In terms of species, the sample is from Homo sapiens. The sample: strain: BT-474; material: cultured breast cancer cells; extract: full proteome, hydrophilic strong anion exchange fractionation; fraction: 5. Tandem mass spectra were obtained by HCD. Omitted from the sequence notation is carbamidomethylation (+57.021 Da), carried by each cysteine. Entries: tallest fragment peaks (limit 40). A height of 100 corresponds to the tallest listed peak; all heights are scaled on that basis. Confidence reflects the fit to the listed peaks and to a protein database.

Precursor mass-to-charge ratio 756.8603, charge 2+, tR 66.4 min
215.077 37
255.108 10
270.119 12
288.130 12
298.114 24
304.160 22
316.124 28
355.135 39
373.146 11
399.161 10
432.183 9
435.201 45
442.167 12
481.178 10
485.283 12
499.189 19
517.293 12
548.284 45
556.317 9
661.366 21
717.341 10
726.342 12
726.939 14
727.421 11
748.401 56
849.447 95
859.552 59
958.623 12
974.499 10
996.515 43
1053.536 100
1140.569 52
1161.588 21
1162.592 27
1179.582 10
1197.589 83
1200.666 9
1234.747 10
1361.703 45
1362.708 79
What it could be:
  (+43.01)-GGGTGSGFTSLLMER	very strong, 99%
Modifications: carbamylation on the N-terminus
Precursor mass error: +1.5 ppm
Explained intensity: 65%
Matched peaks: y2 304.160 | y3 435.201 | y4 548.284 | y5 661.366 | y6 748.401 | y7 849.447 | y8 996.515 | y9 1053.536 | y10 1140.569 | y11 1197.589 | b3 215.077 | b4 316.124 | b5 373.146 | y11-H2O 1179.582 | b4-H2O 298.114 | b5-H2O 355.135 | b6-H2O 442.167 | b7-H2O 499.189 | a4 288.130